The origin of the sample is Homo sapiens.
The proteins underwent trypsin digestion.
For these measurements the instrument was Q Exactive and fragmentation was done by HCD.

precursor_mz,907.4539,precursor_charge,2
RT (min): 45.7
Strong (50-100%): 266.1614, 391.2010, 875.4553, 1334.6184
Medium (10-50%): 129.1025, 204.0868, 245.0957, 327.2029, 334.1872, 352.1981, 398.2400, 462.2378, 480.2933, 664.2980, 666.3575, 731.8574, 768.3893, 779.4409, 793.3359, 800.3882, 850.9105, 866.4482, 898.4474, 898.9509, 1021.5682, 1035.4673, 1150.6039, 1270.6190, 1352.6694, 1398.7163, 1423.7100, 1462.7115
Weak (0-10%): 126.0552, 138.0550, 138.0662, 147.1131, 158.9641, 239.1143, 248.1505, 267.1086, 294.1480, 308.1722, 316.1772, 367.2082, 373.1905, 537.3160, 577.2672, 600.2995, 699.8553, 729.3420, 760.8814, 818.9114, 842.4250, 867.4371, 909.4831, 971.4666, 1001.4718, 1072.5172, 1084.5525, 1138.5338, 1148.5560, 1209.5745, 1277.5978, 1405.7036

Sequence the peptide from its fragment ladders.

A neutral mass of 1812.893 Da follows from the precursor at m/z 907.4539 with charge 2+.

From the C-terminus, the y series, with water plus one proton (19.018) as its origin:
y1 147.1131: +128.0953 = K
y2 294.1480: +147.0349 = M(+15.99)
y3 391.2010: +97.0530 = P
y4 462.2378: +71.0368 = A
y5 577.2672: +115.0294 = D
y6 664.2980: +87.0308 = S
y7 793.3359: +129.0379 = E
y9 1035.4673: +242.1314 = maybe E + L/I, or K + N; order not shown
y10 1148.5560: +113.0887 = L/I
y11 1277.5978: +129.0418 = E
y12 1334.6184: +57.0206 = G
y13 1462.7115: +128.0931 = K
Gap from the last y ion to MH+: 351.19 = a gap that this step does not resolve

b series, read from the N-terminus, beginning at a proton (1.007):
b 352.1981: +351.1908 = a gap that this step does not resolve
b 480.2933: +128.0952 = K
b 537.3160: +57.0227 = G
b 666.3575: +129.0415 = E
b 779.4409: +113.0834 = L/I
b 1021.5682: +242.1273 = maybe E + L/I, or K + N; order not shown
b 1150.6039: +129.0357 = E
b 1352.6694: +202.0655 = maybe A + M, or D + S; order not shown
b 1423.7100: +71.0406 = A
Whole peptide (MH+, less water) minus the last b ion: 372.18 = a gap that this step does not resolve

Sequence with mass gaps: (351.1908 Da)KGEL(242.1273 Da)ESDAPM[+15.9949]K. Any L could be I.

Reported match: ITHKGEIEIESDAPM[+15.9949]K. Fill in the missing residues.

351.1908: ITH, 351.191 by calculation
242.1273: EI, 242.127 by calculation
Calculated mass 1812.893 Da; observed 1812.893 Da.

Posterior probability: 99%
Matched peaks: 147.11 (y1), 294.15 (y2), 391.20 (y3), 462.24 (y4), 577.27 (y5), 664.30 (y6), 793.34 (y7), 1035.47 (y9), 1148.56 (y10), 1277.60 (y11), 1334.62 (y12), 1462.71 (y13), 731.86 (y13++), 800.39 (y14++), 850.91 (y15++), 352.20 (b3), 480.29 (b4), 537.32 (b5), 666.36 (b6), 779.44 (b7), 1021.57 (b9), 1150.60 (b10), 1352.67 (b12), 1423.71 (b13), 760.88 (b14++), 129.10 (y1-H2O), 327.20 (y3-CH4SO), 373.19 (y3-H2O), 398.24 (y4-CH4SO), 600.30 (y6-CH4SO), 729.34 (y7-CH4SO), 842.43 (y8-CH4SO), 971.47 (y9-CH4SO), 1084.55 (y10-CH4SO), 1270.62 (y12-CH4SO), 1398.72 (y13-CH4SO), 699.86 (y13-CH4SO++), 768.39 (y14-CH4SO++), 818.91 (y15-CH4SO++), 334.19 (b3-H2O), 1405.70 (b13-H2O), 875.46 (parent-CH4SO++), 898.45 (parent-H2O++), 239.11 (TH internal), 245.10 (PM[+15.9949] internal), 266.16 (HK internal), 367.21 (THK internal), 898.95 (parent-H2O++ 13C)